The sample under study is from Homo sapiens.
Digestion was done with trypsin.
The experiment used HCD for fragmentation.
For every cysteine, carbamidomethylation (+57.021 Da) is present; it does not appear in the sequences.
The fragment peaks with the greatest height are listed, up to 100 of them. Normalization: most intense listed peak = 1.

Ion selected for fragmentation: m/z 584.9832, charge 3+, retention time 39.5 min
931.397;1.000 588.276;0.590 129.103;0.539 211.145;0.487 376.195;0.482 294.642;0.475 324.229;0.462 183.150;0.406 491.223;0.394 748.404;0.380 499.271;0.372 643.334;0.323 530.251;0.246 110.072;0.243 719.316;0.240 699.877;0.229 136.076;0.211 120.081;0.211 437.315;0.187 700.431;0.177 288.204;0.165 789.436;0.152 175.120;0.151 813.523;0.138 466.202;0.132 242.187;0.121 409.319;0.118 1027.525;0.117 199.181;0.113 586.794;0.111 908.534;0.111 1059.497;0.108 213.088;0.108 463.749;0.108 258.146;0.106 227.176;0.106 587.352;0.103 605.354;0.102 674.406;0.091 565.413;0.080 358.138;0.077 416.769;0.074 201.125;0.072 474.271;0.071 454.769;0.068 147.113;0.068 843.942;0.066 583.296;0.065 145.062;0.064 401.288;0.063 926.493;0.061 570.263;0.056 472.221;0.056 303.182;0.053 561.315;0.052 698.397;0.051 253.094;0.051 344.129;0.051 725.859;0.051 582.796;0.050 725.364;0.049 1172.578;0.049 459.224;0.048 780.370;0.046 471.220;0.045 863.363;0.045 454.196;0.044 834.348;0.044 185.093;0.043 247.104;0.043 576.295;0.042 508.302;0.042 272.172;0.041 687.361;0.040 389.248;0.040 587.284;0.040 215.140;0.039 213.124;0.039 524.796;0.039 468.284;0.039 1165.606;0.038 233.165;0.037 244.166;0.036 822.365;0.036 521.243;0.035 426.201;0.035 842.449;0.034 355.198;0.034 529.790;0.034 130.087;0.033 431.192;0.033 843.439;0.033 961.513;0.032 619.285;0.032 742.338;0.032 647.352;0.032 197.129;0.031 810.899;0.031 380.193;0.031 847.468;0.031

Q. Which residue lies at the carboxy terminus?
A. R, arginine.

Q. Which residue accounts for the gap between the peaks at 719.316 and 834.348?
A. It works out to 115.032, which fits aspartate (D) (residue mass 115.027).

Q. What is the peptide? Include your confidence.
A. SGLPLLLKPDMPN[Deamidated]GSGR (firm, 99%)

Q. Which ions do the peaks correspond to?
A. [(931.40, "y9"), (588.28, "y6"), (211.15, "int. LP"), (376.20, "y4"), (294.64, "y6^2+"), (324.23, "int. LPL"), (183.15, "int. LP-CO"), (491.22, "y5"), (748.40, "y14^2+"), (499.27, "y14^3+"), (643.33, "y12^2+"), (530.25, "y10^2+"), (719.32, "y7"), (699.88, "y13^2+"), (437.32, "int. LPLL"), (175.12, "y1"), (466.20, "y9^2+"), (242.19, "int. LK"), (199.18, "int. LL-CO"), (586.79, "y11^2+"), (1059.50, "y10"), (213.09, "int. PD"), (258.15, "b3"), (227.18, "int. LL"), (565.41, "int. PLLLK"), (145.06, "b2"), (570.26, "y6-H2O"), (472.22, "int. KPDM"), (344.13, "int. PDM"), (1172.58, "y11"), (834.35, "y8"), (185.09, "int. PD-CO"), (468.28, "b5"), (521.24, "y10-H2O^2+"), (355.20, "b4")]